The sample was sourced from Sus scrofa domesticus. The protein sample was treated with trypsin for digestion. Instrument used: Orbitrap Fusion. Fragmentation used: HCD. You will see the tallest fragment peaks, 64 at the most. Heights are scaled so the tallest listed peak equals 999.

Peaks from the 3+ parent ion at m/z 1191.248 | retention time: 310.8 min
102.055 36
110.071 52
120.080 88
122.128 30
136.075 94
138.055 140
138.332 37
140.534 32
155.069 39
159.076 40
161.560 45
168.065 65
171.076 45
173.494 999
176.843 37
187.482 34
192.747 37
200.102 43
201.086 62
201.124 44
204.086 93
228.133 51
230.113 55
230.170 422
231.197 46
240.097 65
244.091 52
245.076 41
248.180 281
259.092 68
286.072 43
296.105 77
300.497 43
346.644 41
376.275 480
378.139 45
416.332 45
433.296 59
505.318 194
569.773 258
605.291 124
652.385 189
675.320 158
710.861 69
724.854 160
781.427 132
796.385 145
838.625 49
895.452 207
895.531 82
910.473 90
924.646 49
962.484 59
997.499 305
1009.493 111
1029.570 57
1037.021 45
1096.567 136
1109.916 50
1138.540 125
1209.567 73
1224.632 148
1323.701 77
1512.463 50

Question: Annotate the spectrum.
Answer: y1 +K(tmt) at 376.28 | y2 +E at 505.32 | y3 +F at 652.39 | y4 +E at 781.43 | y5 +E at 910.47 | y6 +S at 997.50 | y7 +V at 1096.57 | y8 +Q at 1224.63 | y9 +V at 1323.70 | b5 at 796.39 | b6 +V at 895.45 | b7 +N at 1009.49 | b8 +E at 1138.54 | b9 +A at 1209.57 | int AGT at 230.11 | imm E at 102.06 | imm F at 120.08 | imm Y at 136.08 | tag ion at 230.17

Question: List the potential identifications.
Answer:
1. (tmt)-FTC(cam)SAVNEAGTVSTSC(cam)YLAVQVSEEFEK(tmt)	confident, 99%